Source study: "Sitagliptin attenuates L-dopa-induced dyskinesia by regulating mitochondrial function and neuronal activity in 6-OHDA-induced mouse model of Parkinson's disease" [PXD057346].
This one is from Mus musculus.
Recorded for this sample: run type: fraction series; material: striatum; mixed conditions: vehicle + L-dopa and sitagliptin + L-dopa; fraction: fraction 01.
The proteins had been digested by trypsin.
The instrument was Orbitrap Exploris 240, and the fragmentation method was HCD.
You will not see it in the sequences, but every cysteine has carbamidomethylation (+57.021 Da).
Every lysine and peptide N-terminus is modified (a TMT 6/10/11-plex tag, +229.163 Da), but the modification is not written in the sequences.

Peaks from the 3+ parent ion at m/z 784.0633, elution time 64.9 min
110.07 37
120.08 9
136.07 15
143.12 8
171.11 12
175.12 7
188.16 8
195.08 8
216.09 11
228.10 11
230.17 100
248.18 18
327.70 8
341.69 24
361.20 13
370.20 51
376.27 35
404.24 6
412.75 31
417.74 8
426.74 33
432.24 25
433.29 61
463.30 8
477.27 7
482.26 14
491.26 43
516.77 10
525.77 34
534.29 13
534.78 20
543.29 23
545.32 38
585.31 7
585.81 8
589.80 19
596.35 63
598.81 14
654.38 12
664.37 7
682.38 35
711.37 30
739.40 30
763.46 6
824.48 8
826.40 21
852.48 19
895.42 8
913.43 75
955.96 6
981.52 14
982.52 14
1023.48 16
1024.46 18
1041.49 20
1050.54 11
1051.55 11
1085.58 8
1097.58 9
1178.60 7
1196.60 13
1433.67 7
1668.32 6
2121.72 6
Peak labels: y1 at 376.27, y2 at 433.29, y3 at 596.35, y4 at 711.37, y5 at 826.40, y6 at 913.43, y7 at 1041.49, b1 at 432.24, b2 at 545.32, b3 at 682.38, b3++ at 341.69, b4 at 739.40, b4++ at 370.20, b5 at 852.48, b5++ at 426.74, b6 at 981.52, b6++ at 491.26, b7++ at 534.78, b8 at 1196.60, b8++ at 598.81, y6-H2O at 895.42, y7-H2O at 1023.48, y7-NH3 at 1024.46, b3-H2O at 664.37, b4-H2O++ at 361.20, b5-H2O++ at 417.74, b6-H2O++ at 482.26, b7-H2O at 1050.54, b7-H2O++ at 525.77, b8-H2O at 1178.60, b8-H2O++ at 589.80, a1 at 404.24, a3 at 654.38, a5 at 824.48, int. GL-CO at 143.12, int. GL at 171.11, int. HG at 195.08, int. SQ at 216.09, immonium H at 110.07, immonium Y at 136.07, whole tag at 230.17, b6 isotope at 982.52, b7-H2O isotope at 1051.55
Hits:
  W[+15.9949]LHGLESQIQSDDYGK (fairly high, 90%)
Elemental formula: C99[13C]8H162N24[15N]2O33
Share of listed intensity explained: 83%
Cleavages seen: 15 of 15
Protein match: Spectrin beta chain, non-erythrocytic 1 (Sptbn1, Q62261)
Precursor neutral mass: 2349.168 Da
Order not shown by the fragments: none